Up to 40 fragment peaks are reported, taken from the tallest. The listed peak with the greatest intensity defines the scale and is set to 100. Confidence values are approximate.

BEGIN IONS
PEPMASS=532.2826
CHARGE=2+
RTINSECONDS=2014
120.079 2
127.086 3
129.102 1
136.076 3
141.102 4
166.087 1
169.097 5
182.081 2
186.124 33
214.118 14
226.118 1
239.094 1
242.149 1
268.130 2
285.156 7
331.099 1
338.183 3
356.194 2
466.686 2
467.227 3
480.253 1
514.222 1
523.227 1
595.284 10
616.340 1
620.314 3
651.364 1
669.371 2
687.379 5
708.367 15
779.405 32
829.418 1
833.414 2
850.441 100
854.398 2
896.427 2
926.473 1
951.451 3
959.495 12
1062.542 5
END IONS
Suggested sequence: NVAALQERY
How sure: 0.99
Mods: none | Elemental formula: C46H74N14O15 | Cleavages seen: 7 of 8 | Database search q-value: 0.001 | Source protein: GRIP1-associated protein 1 (GRIPAP1, Q4V328) | Organism: Homo sapiens
Fragment assignments: {"imm Y": 136.08, "y1": 182.08, "a2": 186.12, "b2": 214.12, "LQ internal": 242.15, "b3-NH3": 268.13, "b3": 285.16, "y2": 338.18, "b4": 356.19, "y3": 467.23, "y4": 595.28, "y5": 708.37, "y6": 779.41, "y7-NH3": 833.41, "y7": 850.44}

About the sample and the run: The sample was sourced from Homo sapiens. Experimental condition: strain: C1R.B*35:01; material: B-lymphoblastoid cells; genotype: transfected with HLA-B*35:01; treatment: uninfected; extract: HLA class I peptides immunopurified with W6/32 antibody; fraction: pool 3. Was there a digestion step? No, the peptides were measured without protease treatment. The measurements were made on Q Exactive.